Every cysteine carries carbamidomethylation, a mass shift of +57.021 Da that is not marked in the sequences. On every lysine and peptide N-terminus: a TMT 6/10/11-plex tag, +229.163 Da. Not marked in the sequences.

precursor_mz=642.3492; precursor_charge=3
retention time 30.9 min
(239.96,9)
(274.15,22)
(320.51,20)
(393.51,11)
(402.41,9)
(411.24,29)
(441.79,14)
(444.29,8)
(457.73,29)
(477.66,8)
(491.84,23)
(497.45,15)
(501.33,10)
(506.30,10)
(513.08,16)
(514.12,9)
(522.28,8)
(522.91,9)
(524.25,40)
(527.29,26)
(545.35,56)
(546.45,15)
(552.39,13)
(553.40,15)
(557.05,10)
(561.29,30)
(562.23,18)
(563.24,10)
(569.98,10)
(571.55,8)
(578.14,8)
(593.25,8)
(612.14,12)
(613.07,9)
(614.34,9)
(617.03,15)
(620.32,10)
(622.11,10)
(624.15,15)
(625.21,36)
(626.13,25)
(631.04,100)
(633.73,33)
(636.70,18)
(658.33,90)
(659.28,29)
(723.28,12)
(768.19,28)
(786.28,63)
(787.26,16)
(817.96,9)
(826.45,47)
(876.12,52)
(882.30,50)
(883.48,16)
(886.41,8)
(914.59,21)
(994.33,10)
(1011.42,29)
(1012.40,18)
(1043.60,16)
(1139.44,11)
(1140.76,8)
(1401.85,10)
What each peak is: 274.15 -> y2 +VR | 411.24 -> y3 +H | 524.25 -> y4 +L | 768.19 -> y6 +ED | 882.30 -> y7 +N | 441.79 -> y7++ | 1011.42 -> y8 +E | 1139.44 -> y9 +Q | 444.29 -> b2 +IT | 545.35 -> b3 +T | 658.33 -> b4 +L | 786.28 -> b5 +Q | 914.59 -> b6 +Q | 1043.60 -> b7 +E | 522.28 -> b7++ | 826.45 -> b12++ | 876.12 -> b13++ +V | 561.29 -> y9-H2O++ | 625.21 -> y10-H2O++ | 527.29 -> b3-H2O | 1140.76 -> b8-NH3 | 886.41 -> a6 | 506.30 -> y8++ or y4-H2O | 546.45 -> b3 isotope | 659.28 -> b4 isotope | 787.26 -> b5 isotope | 883.48 -> y7 isotope | 1012.40 -> y8 isotope
Likeliest peptide: ITTLQQENEDLHVR [99%]
PTMs: only the fixed ones | Molecular formula: C79[13C]4H138N23[15N]O28 | Cleavages seen: 11 of 13 | From protein: Coiled-coil domain-containing protein 69 (CCDC69, A6NI79) | Position in protein: 216-229 | Taxon: Homo sapiens | Measured neutral mass: 1924.026 Da | Order not fixed by the main ion series: I1-T2, E9-D10

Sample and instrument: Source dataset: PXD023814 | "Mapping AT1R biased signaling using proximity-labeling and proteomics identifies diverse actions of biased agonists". Origin (species): Homo sapiens. Sample conditions: material: cells (streptavidin-enriched proximity-labeled proteins); genotype: doxycycline-inducible AT1R-APEX overexpression; extract: biotin-streptavidin enrichment; method: TMT multiplexed labeling, Orbitrap. The proteins underwent trypsin digestion. The fragments were produced by CID. MS2 resolution: low (0.5 m/z tolerance).